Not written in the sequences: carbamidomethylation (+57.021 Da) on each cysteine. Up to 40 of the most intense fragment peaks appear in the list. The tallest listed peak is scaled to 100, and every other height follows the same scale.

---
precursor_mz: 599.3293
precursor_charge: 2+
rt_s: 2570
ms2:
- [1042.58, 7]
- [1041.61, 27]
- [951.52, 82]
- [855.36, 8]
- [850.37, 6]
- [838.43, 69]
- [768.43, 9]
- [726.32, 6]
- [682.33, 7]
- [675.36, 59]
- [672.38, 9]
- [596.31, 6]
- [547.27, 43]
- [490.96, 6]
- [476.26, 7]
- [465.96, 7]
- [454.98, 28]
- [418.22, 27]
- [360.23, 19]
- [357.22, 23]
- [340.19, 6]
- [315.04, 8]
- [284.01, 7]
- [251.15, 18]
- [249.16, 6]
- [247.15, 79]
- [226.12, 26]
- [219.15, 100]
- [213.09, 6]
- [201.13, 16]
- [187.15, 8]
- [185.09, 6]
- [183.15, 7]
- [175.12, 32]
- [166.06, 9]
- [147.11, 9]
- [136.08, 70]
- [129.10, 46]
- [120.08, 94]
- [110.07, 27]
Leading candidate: FVLYKEWGR [0.99]
Mods: none | Chemical formula: C59H84N14O13 | Calculated monoisotopic mass: 1196.6342 Da | Precursor mass error: +8.2 ppm | Backbone bonds with an ion: 6 of 8 | Residues whose order the peaks leave open: F1-V2, W7-G8
Assigned peaks:
- Imm-F, 120.08
- Imm-Y, 136.08
- y1, 175.12
- a2, 219.15
- b2, 247.15
- b3, 360.23
- y3, 418.22
- y7^2, 476.26
- y4, 547.27
- y5, 675.36
- y6, 838.43
- y7, 951.52

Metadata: Taxonomy: Homo sapiens. Digestion was done with trypsin. Tandem mass spectra were obtained by HCD.